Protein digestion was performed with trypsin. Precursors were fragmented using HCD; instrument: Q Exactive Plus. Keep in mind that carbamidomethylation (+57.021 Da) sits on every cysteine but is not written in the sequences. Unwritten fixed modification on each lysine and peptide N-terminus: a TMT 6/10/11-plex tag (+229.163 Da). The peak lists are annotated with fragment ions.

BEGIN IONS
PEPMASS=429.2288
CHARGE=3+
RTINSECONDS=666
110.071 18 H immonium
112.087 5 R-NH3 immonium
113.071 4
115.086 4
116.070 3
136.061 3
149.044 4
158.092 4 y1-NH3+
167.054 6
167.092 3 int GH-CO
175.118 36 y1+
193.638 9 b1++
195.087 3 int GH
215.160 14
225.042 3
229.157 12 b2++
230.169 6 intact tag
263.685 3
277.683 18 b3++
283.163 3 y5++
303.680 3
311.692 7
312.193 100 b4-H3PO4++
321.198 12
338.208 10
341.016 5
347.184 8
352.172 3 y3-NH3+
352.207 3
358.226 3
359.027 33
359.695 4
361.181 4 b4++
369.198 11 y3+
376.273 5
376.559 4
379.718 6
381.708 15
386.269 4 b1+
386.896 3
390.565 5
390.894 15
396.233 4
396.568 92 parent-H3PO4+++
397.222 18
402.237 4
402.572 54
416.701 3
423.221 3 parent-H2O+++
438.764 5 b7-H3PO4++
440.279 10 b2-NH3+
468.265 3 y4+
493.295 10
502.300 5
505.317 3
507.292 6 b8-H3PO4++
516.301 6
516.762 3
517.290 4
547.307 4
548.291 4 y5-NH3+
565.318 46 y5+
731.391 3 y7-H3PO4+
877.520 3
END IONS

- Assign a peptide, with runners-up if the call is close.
  RAPS(ph)PVGHR - confident, 99%

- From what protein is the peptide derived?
  Ensconsin isoform X1 (map7b, A0AB32TG86), residues 433 to 441.

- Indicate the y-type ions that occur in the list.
  y1, y3, y4 and y5.

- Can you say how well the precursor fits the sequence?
  The calculated m/z equals 429.2291; accordingly, the error equals -0.7 ppm.